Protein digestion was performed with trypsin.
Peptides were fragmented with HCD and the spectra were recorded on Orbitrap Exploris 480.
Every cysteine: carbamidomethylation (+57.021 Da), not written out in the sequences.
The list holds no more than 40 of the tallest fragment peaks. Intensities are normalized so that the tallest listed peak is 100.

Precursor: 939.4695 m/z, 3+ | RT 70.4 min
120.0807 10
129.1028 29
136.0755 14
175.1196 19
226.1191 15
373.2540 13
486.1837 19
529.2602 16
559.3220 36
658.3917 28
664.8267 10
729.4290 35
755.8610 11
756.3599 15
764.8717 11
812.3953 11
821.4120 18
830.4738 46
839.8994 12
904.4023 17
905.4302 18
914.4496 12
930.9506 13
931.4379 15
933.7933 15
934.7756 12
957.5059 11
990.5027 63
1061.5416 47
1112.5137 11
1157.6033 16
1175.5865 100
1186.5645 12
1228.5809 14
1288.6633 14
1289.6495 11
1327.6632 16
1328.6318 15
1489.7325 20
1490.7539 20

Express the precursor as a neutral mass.
Neutral mass: 2815.387 Da; formula: (m/z − 1.00728) × 3.

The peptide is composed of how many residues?
Its length is 27 residues.

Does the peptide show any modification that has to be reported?
No.

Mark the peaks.
| m/z | ion |
|---|---|
| 175.12 | y1 |
| 373.25 | y3 |
| 559.32 | y5 |
| 658.39 | y6 |
| 729.43 | y7 |
| 830.47 | y8 |
| 990.50 | y9 |
| 1061.54 | y10 |
| 1175.59 | y11 |
| 1288.66 | y12 |
| 1489.73 | y14 |
| 904.40 | b9 |
| 1228.58 | b12 |
| 1327.66 | b13 |
| 764.87 | b15^2 |
| 821.41 | b16^2 |
| 486.18 | b5-18 |
| 755.86 | b15-18^2 |
| 756.36 | b15-17^2 |
| 812.40 | b16-18^2 |
| 905.43 | b18-17^2 |
| 933.79 | precursor-17^3 |
| 226.12 | int. PQ |

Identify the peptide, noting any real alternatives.
#1 EGTDTSQGKPQVVSNINACTAVADVVR | 99%

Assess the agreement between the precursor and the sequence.
Referenced to the computed m/z of 939.4663, the error is +3.4 ppm.

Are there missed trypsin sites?
Zero.

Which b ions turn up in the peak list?
b9, b12, b13, b15 and b16.